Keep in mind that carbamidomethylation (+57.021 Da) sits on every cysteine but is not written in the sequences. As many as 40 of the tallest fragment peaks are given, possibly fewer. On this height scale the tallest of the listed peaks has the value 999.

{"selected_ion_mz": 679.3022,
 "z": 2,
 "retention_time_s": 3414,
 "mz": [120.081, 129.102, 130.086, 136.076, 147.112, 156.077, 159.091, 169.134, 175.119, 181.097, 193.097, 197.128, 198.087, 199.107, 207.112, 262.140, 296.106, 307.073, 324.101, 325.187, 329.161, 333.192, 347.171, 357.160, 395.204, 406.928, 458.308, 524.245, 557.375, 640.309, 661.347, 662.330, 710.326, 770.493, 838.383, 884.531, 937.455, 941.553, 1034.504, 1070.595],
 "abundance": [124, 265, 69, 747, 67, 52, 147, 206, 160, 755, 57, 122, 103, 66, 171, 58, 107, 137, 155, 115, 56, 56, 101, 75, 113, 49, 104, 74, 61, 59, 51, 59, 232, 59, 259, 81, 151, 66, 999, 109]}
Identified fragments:
- immonium Y, 136.076
- immonium W, 159.091
- internal-PV-CO, 169.134
- y1, 175.119
- internal-PV, 197.128
- a2, 296.106
- b2, 324.101
- internal-PVQ, 325.187
- internal-CPV, 357.160
- y3, 395.204
- y4, 524.245
- internal-PVQWE, 640.309
- y5, 710.326
- y6, 838.383
- y7, 937.455
- y8, 1034.504
Assignment: YCPVQWEYGR (prob. 99%)
Chemical formula: C62H84N16O17S | Theoretical neutral mass: 1356.5921 Da | Explained intensity: 57% | Bonds covered: 7 of 9 | Protein: Glutamine--tRNA ligase (QARS1, P47897) | Neutral mass: 1356.590 Da | Order not fixed by the main ion series: Y1-C2, Y8-G9

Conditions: The sample derives from Homo sapiens. Sample details: clinical group: histologically normal; time: adult; material: liver; extract: basic reversed-phase peptide fractionation; method: basic reversed-phase fractionation, LTQ Orbitrap Elite; fraction: 11. Fragmentation method: HCD.